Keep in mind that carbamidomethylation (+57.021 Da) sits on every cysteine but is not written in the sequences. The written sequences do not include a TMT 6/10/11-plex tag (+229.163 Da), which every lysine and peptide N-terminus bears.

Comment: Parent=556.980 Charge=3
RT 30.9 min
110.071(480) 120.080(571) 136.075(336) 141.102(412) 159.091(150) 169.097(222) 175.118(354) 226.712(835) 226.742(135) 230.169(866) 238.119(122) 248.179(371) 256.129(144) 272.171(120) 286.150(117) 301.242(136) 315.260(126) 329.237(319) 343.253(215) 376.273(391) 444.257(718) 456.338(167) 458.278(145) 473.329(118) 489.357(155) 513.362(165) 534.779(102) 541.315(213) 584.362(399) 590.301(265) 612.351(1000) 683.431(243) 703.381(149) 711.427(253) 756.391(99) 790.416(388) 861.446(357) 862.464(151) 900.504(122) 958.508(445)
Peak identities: b4 612.35; intact tag 230.17; b2 444.26; y8 958.51; internal PA-CO 141.10; a4 584.36; y6 790.42; y7 861.45; y1 175.12; b1 329.24; y4 590.30; b5 711.43; a5 683.43; internal PA 169.10; b3 541.32; y7 isotope 862.46; imm W 159.09; y5 703.38; internal PAS 256.13; a1 301.24; internal PAS-H2O 238.12; y2-NH3 286.15
Best candidate: VDPAVPASLTWQR
Confidence: very strong, 99%
Modifications: only the fixed ones; Elemental formula: C73[13C]4H122N19[15N]O21; Matched intensity: 61%; Bond coverage: 10 of 12; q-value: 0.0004; Observed mass: 1667.918 Da; Order taken from the database: T10-Q12

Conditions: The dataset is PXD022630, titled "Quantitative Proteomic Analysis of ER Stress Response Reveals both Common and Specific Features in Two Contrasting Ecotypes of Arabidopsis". Species of origin: Arabidopsis thaliana. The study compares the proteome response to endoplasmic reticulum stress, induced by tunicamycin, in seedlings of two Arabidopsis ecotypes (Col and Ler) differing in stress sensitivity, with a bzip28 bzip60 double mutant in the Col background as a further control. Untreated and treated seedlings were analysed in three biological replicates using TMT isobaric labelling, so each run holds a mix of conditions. Whole 9-day-old seedlings treated 12 h with 5 µg/mL tunicamycin or untreated; urea lysis, TCA precipitation, trypsin digestion, TMT labelling, high-pH reverse-phase fractionation, nanoLC-MS/MS on Q Exactive Plus. Conditions of this sample: material: whole seedlings. Enzyme: trypsin. Fragmentation used: HCD.